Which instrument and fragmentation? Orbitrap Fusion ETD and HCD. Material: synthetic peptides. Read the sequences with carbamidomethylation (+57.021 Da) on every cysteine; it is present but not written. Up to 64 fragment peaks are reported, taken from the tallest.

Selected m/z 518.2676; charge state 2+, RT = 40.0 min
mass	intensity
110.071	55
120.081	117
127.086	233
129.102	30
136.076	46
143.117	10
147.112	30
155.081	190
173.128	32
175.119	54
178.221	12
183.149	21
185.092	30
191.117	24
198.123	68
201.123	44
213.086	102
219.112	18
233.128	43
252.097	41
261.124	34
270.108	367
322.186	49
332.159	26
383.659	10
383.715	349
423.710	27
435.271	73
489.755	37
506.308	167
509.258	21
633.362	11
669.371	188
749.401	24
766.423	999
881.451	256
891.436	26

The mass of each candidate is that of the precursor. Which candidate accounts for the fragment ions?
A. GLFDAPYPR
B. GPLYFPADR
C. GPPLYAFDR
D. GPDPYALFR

Candidate D, GPDPYALFR. Counting the matched b and y ions gives 2 for A, 4 for B, 4 for C and 11 for D.

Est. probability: 99%
Fragment assignments: {"immonium F": 120.081, "a2": 127.086, "immonium Y": 136.076, "b2": 155.081, "y1": 175.119, "internal PD-CO": 185.092, "internal PD": 213.086, "internal PY-CO": 233.128, "b3-H2O": 252.097, "internal PY": 261.124, "b3": 270.108, "y2": 322.186, "internal PYA": 332.159, "y6++": 383.715, "y3": 435.271, "y8++": 489.755, "y4": 506.308, "parent-H2O++": 509.258, "y5": 669.371, "y6-NH3": 749.401, "y6": 766.423, "y7": 881.451}